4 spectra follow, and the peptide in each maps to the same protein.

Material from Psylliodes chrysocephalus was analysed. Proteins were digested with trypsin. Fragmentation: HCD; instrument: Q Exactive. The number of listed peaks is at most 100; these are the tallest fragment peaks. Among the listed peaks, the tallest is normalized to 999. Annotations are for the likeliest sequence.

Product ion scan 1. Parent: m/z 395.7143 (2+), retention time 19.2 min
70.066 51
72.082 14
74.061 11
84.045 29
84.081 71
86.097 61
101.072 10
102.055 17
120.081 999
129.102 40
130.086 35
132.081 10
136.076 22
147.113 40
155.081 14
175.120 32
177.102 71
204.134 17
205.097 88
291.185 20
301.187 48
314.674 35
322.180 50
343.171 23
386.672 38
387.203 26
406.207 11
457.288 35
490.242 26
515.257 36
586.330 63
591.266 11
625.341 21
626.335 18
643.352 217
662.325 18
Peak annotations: y1 +K = 147.113, y2 +G = 204.134, y3 +P = 301.187, y4 +R = 457.288, y5 +E = 586.330, y6 +G = 643.352, y6^2 = 322.180, b2 +FG = 205.097, b4 +ER = 490.242, y1-H2O = 129.102, y1-NH3 = 130.086, y6-H2O = 625.341, a2 = 177.102, p-NH3^2 = 387.203, int(PG) = 155.081, int(GER) = 343.171, immonium P = 70.066, immonium E-H2O = 84.045, immonium K-NH3 = 84.081, immonium E = 102.055, immonium F = 120.081
Top candidate: FGERPGK (confidence 0.99)

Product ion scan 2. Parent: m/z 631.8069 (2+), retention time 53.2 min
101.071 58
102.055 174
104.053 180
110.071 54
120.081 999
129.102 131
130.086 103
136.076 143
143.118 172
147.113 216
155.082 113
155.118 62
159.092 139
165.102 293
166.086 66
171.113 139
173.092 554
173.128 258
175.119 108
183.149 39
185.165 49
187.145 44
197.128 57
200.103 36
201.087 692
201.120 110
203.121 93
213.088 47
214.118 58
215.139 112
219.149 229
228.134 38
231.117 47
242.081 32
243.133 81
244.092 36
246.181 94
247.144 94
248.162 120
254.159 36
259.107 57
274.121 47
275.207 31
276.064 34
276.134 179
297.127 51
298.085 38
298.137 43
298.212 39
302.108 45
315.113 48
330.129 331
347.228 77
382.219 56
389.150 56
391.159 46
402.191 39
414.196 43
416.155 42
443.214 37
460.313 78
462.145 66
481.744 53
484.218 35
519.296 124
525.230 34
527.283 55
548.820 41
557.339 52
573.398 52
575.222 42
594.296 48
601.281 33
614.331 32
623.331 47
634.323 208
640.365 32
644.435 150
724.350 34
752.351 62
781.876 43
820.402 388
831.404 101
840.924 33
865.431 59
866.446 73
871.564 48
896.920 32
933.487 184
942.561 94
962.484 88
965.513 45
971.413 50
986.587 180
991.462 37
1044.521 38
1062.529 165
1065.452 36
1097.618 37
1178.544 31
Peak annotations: y1 +K = 147.113, y2 +V = 246.181, y4 +C(+57.02)I = 519.296, y5 +D = 634.323, y6 +W = 820.402, y7 +L = 933.487, y8 +E = 1062.529, b2 +AQ(+0.98) = 201.087, b3 +E = 330.129, b4 +L = 443.214, y1-H2O = 129.102, y1-NH3 = 130.086, y6-NH3^2 = 402.191, y8-H2O = 1044.521, a2 = 173.092, int(DC(+57.02)I) = 389.150, int(WDC(+57.02)) = 462.145, immonium E = 102.055, immonium W = 159.092
Top candidate: AQ(+0.98)ELWDC(+57.02)IVK (confidence 0.99)

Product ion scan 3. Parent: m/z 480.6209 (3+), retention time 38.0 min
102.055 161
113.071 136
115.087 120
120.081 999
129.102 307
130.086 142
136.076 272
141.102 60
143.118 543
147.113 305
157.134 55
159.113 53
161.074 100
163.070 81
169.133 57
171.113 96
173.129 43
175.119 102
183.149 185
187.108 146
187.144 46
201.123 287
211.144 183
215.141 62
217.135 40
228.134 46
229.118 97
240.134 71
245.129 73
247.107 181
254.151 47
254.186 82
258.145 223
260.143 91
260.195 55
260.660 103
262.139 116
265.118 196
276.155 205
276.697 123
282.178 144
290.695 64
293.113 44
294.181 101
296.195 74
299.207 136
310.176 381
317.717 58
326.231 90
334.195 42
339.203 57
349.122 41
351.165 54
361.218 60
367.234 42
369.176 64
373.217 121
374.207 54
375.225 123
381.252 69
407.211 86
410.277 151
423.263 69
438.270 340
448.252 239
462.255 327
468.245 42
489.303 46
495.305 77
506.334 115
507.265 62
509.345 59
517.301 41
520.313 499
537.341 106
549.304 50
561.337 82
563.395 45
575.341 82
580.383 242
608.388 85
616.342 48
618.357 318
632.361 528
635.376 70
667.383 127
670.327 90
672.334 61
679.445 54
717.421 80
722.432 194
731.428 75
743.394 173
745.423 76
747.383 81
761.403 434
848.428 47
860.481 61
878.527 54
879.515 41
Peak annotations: y1 +K = 147.113, y2 +E = 276.155, y3 +V = 375.225, y4 +S = 462.255, y5 +L = 575.341, y6 +G = 632.361, y7 +E = 761.403, y8 +V = 860.481, y12^2 = 635.376, b1 +(+57.02)-I = 171.113, b2 +K = 299.207, b4 +PL = 509.345, b5 +A = 580.383, b5^2 = 290.695, b6 +V = 679.445, y1-H2O = 129.102, y1-NH3 = 130.086, y2-H2O = 258.145, y7-H2O = 743.394, b2-NH3 = 282.178, b2-H2O^2 = 141.102, a1 = 143.118, int(PLAV) = 381.252, int(KPLA) = 410.277, immonium E = 102.055
Top candidate: (+57.02)-IKPLAVEGLSVEK (confidence 0.85)

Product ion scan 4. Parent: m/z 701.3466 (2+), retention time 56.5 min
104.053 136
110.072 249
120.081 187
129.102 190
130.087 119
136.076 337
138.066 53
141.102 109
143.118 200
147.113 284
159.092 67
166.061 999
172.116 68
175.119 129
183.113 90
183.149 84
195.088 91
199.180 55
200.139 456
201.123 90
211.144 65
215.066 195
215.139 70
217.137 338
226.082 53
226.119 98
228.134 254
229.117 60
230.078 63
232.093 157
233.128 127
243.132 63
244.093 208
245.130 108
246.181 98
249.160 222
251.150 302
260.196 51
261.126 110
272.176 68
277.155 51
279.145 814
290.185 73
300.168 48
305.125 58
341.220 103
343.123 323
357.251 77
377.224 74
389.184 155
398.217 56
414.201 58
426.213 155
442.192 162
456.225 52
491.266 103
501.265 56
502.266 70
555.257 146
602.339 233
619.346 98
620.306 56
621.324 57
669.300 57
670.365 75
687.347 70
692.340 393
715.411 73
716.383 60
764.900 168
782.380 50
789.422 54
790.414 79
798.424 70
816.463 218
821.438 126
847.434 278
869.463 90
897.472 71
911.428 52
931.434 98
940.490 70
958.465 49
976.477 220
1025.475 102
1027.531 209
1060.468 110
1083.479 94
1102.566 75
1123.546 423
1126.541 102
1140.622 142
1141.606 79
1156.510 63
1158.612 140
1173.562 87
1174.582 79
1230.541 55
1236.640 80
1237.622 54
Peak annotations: y1 +K = 147.113, y2 +V = 246.181, y3 +M = 377.224, y4 +N = 491.266, y5 +E = 620.306, y7 +GL = 790.414, y8 +G = 847.434, y9 +E = 976.477, y10 +F = 1123.546, y11 +L = 1236.640, b1 +(+27.99)-H = 166.061, b2 +L = 279.145, b3 +F = 426.213, b4 +E = 555.257, b6 +GG = 669.300, b7 +L = 782.380, b8 +E = 911.428, b9 +N = 1025.475, b10 +M = 1156.510, y1-H2O = 129.102, y1-NH3 = 130.087, y9-H2O = 958.465, a1 = 138.066, a2 = 251.150, a3 = 398.217, p-H2O^2 = 692.340, int(LE-CO) = 215.139, int(EN-H2O) = 226.082, int(GGL) = 228.134, int(LE) = 243.132, int(EN) = 244.093, int(GLEN) = 414.201, immonium M = 104.053, immonium H = 110.072, immonium F = 120.081
Top candidate: (+27.99)-HLFEGGLENMVK (confidence 0.85)

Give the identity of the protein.
Troponin T (PSYICH_LOCUS3557, A0A9P0CMD6).

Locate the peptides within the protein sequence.
IKPLAVEGLSVEK (185-197), AQELWDCIVK (202-211), HLFEGGLENMVK (283-294), FGERPGK (320-326).

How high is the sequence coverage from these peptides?
42/383 residues (11%).